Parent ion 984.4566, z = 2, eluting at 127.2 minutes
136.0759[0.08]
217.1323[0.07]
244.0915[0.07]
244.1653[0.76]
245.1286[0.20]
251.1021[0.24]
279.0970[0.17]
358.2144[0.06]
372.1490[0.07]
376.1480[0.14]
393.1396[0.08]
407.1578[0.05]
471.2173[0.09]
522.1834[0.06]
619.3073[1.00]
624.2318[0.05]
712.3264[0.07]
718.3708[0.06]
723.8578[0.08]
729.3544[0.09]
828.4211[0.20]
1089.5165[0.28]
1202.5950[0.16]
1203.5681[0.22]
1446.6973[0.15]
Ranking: {"DYGGEPFINGEAVPYDPK": "90%"}
Mods: none
Error: +1.9 ppm
Bonds covered: 8 of 17
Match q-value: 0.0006
Order not shown by the fragments: D1-Y2, P6-F7, N9-A12, P14-D16, P17-K18
Interpreted peaks: 244.1653 y2, 619.3073 y5, 718.3708 y6, 1089.5165 y10, 1202.5950 y11, 723.8578 y13(2+), 279.0970 b2, 393.1396 b4, 522.1834 b5, 251.1021 a2, 217.1323 internal-PF-CO, 244.0915 internal-GGE, 245.1286 internal-PF, 358.2144 internal-PFI, 372.1490 internal-NGEA, 376.1480 internal-PYD, 407.1578 internal-YGGE, 136.0759 Imm-Y

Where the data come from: Proteolytic enzyme: trypsin. MS/MS acquired on Q Exactive.